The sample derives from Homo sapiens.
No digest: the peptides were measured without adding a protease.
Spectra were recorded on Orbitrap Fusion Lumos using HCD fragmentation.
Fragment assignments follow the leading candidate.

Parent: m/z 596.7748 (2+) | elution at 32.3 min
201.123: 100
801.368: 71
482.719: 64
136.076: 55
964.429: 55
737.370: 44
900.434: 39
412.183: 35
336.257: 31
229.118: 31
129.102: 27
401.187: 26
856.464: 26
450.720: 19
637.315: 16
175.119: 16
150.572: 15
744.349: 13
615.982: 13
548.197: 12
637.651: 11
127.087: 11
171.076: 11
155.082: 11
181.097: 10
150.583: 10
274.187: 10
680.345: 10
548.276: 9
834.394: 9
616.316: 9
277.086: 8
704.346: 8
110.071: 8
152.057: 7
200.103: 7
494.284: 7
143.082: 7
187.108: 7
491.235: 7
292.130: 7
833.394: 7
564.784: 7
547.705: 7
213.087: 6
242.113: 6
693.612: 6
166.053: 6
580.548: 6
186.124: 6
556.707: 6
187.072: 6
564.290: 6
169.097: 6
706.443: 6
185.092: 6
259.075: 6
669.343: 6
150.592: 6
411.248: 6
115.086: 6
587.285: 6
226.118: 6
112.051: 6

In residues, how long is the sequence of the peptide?
Length: 10 residues.

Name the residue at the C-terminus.
Arginine, i.e. R.

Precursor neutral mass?
1191.535 Da, obtained as 2 × (m/z − 1.00728).

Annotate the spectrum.
175.119 -> y1, 274.187 -> y2, 411.248 -> y3, 744.349 -> y6, 801.368 -> y7, 401.187 -> y7++, 964.429 -> y8, 482.719 -> y8++, 229.118 -> b2, 494.284 -> y4-CH4SO, 680.345 -> y6-CH4SO, 737.370 -> y7-CH4SO, 900.434 -> y8-CH4SO, 450.720 -> y8-CH4SO++, 201.123 -> a2, 187.072 -> int. GE, 259.075 -> int. EM[Oxidation]-H2O, 277.086 -> int. EM[Oxidation], 110.071 -> H immonium, 136.076 -> Y immonium

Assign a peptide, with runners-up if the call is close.
DIYGGEM[Oxidation]HVR (confidence 0.99)

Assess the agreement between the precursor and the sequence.
Theoretical m/z = 596.7744, thus error = +0.7 ppm.

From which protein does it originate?
Occludin (OCLN, Q16625), residues 27 to 36.

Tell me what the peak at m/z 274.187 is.
m/z 274.187 is y2: the last 2 residues (VR), charge 1+.

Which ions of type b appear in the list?
b2.